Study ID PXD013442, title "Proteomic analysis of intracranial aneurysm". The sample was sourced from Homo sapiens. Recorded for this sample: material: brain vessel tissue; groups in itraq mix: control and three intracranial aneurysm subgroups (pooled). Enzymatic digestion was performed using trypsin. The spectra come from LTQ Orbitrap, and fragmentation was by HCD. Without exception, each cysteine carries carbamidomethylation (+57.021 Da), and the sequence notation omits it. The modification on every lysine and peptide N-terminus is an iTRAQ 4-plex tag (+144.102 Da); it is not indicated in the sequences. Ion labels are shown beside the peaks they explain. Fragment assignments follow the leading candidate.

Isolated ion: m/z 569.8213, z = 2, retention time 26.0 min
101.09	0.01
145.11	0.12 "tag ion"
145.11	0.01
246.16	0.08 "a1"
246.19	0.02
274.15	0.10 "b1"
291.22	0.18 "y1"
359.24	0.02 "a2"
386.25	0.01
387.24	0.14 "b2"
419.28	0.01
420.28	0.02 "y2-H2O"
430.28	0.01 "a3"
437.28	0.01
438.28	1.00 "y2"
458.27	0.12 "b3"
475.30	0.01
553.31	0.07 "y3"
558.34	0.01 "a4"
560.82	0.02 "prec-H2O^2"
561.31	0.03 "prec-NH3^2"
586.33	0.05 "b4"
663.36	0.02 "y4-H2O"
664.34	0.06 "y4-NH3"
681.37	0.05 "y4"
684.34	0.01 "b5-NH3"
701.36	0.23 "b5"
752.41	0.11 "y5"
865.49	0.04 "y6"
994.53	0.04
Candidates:
1) EIAQDFK (0.99)
Modifications: only the fixed ones | Elemental formula: C46[13C]6H83N11[15N]2O15 | Precursor mass error: +0.6 ppm | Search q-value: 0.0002